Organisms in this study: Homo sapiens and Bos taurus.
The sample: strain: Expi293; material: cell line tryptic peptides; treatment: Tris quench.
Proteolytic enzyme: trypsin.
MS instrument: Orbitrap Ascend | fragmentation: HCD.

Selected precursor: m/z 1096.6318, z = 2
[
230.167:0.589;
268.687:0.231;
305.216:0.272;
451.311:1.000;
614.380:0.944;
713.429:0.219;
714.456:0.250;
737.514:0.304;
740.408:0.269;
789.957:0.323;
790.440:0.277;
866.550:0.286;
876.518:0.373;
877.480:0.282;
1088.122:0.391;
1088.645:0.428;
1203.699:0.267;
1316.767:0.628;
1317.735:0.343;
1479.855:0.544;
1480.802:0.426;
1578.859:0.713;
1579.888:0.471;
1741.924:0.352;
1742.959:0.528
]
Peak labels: 451.311 [y(1) +K[+304.2071]], 614.380 [y(2) +Y], 876.518 [y(4) +YV], 737.514 [b(1) +[+304.2071]-K[+304.2071]], 866.550 [b(2) +E], 1203.699 [b(5) +SYS], 1316.767 [b(6) +I], 1479.855 [b(7) +Y], 740.408 [b(7)++], 789.957 [b(8)++ +V], 1088.122 [parent-NH3++], 305.216 [tag ion]
Peptide call: [+304.2071]-K[+304.2071]ESYSIYVYK[+304.2071]
Match confidence: confident
Formula: C85[13C]21H165N15[15N]6O27
Precursor mass error: -10.0 ppm
Backbone bonds with an ion: 7 of 9
Observed mass: 2191.249 Da
Order taken from the database: S3-S5